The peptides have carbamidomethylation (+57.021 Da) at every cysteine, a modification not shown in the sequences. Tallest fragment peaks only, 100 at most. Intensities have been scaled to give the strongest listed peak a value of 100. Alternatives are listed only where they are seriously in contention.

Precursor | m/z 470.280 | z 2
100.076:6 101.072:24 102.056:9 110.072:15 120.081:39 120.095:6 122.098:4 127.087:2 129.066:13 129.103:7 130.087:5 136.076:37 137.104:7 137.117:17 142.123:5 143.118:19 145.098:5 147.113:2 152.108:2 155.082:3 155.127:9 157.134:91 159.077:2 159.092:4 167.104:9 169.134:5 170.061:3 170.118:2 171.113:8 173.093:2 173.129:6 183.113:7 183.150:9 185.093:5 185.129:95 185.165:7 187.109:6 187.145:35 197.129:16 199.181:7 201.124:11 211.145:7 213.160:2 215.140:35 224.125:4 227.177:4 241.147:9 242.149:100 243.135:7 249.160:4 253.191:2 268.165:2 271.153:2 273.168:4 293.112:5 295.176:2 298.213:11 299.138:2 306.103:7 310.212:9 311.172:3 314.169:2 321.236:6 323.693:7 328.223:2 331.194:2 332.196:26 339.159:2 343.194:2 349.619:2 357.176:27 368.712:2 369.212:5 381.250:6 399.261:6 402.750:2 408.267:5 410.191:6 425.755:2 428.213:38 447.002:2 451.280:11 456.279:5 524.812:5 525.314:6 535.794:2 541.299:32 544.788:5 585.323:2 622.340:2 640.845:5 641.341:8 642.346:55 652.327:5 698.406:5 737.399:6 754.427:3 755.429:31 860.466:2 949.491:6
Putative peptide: ALLTLADGR[Label:13C(6)15N(4)] [0.99]
Mods: a heavy SILAC label on R9; Elemental formula: C34[13C]6H72N8[15N]4O13; Monoisotopic mass: 938.5424 Da; Intensity explained: 54%; Backbone bonds with an ion: 7 of 8; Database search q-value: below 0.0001; Measured neutral mass: 938.545 Da
Ions assigned: {"a2": 157.134, "b2": 185.129, "int. LT-CO": 187.145, "int. LT-H2O": 197.129, "int. LL-CO": 199.181, "int. LT": 215.140, "int. LL": 227.177, "y2": 242.149, "y5^2": 271.153, "b3": 298.213, "int. LLT-H2O": 310.212, "int. LLT": 328.223, "y3": 357.176, "y7-H2O^2": 369.212, "b4-H2O": 381.250, "b4": 399.261, "y8-H2O^2": 425.755, "y4": 428.213, "y5": 541.299, "y6": 642.346, "b7": 698.406, "b8": 755.429}

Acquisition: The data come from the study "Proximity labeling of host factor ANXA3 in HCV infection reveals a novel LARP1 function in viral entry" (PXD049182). Sample conditions: organism: Homo sapiens; hepatitis C virus; strain: Huh7.5; material: cell lysate streptavidin pull-down; extract: biotinylated proteins, streptavidin enrichment, in-gel trypsin digest. Protease: trypsin. The measurements used Q Exactive as the mass spectrometer and HCD for fragmentation.